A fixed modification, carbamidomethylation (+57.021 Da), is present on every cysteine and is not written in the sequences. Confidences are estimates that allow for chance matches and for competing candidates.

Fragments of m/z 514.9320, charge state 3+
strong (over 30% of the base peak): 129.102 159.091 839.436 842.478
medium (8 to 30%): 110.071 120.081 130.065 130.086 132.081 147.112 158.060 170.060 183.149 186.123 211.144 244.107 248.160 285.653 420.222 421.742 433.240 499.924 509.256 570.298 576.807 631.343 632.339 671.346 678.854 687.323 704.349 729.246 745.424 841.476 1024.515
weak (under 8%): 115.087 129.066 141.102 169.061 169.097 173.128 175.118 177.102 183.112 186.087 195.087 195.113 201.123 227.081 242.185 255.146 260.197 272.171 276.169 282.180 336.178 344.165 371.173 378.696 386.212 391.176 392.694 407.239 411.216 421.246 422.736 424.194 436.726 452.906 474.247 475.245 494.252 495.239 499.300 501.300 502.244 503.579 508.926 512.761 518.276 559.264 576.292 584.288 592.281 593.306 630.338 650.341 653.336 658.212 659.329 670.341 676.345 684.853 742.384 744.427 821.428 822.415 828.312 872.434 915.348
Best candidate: WGFKGQPATHGQTK
Assignment confidence: near certain
Mass error: +0.2 ppm
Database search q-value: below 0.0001
Source protein: Large ribosomal subunit protein uL3m (MRPL3, P09001)
Location: 222-235
Protein's organism: Homo sapiens
Precursor neutral mass: 1541.774 Da
Matched peaks:
147.112 y1 +K
248.160 y2 +T
433.240 y4 +GQ
570.298 y5 +H
285.653 y5²⁺
671.346 y6 +T
336.178 y6²⁺
742.384 y7 +A
839.436 y8 +P
420.222 y8²⁺
1024.515 y10 +GQ
512.761 y10²⁺
576.807 y11²⁺ +K
650.341 y12²⁺ +F
678.854 y13²⁺ +G
452.906 y13³⁺
244.107 b2 +WG
391.176 b3 +F
576.292 b5 +KG
704.349 b6 +Q
872.434 b8 +PA
436.726 b8²⁺
584.288 b11²⁺ +THG
129.102 y1-H2O
130.086 y1-NH3
653.336 y6-H2O
821.428 y8-H2O
822.415 y8-NH3
411.216 y8-H2O²⁺
475.245 y9-H2O²⁺
670.341 y13-NH3²⁺
502.244 b4-NH3
559.264 b5-NH3
687.323 b6-NH3
344.165 b6-NH3²⁺
392.694 b7-NH3²⁺
508.926 prec-H2O³⁺
509.256 prec-NH3³⁺
141.102 internal PA-CO
169.097 internal PA
186.087 internal GQ
186.123 internal KG
195.087 internal HG
276.169 internal FK
424.194 internal THGQ
592.281 internal PATHGQ
110.071 Imm-H
120.081 Imm-F
159.091 Imm-W

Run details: Species listed for the study: Homo sapiens and Mus musculus. Enzymatic digestion was performed using trypsin. Instrument of acquisition: Q Exactive.